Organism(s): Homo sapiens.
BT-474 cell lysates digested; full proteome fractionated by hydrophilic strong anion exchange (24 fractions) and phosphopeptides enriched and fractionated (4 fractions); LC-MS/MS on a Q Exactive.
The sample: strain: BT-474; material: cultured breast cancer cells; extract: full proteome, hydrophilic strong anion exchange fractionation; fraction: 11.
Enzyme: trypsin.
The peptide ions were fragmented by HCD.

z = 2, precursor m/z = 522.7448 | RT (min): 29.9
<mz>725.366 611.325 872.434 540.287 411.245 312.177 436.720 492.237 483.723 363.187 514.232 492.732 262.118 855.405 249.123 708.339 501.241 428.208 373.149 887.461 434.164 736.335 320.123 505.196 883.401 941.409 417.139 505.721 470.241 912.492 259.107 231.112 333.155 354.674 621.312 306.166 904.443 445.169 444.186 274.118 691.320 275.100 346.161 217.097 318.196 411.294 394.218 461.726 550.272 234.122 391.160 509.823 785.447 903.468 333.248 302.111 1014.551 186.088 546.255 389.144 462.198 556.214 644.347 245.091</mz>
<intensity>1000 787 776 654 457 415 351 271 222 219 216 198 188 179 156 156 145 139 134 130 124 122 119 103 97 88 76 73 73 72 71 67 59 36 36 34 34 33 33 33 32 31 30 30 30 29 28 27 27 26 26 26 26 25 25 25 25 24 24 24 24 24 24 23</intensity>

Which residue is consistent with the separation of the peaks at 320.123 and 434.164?
A residue mass of 114.043, that of asparagine (N), matches the observed gap of 114.041.

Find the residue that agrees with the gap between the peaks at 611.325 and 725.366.
That is a gap of 114.041, so it matches asparagine (N) (residue mass 114.043).

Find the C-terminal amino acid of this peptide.
Arginine (R)

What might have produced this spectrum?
{"(carb)-EFNAEVHR": "99%"}

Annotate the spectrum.
y2: 312.177
y3: 411.245
y4: 540.287
y5: 611.325
y5 2+: 306.166
y6: 725.366
y6 2+: 363.187
y7: 872.434
y7 2+: 436.720
b2: 320.123
b3: 434.164
y3-NH3: 394.218
y6-NH3: 708.339
y6-NH3 2+: 354.674
y7-NH3: 855.405
y7-NH3 2+: 428.208
b2-H2O: 302.111
b3-NH3: 417.139
precursor-NH3 2+: 514.232
int(NA): 186.088
int(FN-CO): 234.122
int(FN): 262.118
int(FNA): 333.155
int(FNAE): 462.198

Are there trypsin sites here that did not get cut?
The peptide contains none.

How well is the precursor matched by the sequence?
That is an error of -3.3 ppm, since the calculated m/z is 522.7465.

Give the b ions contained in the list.
b2 and b3.

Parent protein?
Large ribosomal subunit protein uL18 (RPL5, P46777), residues 189 to 196.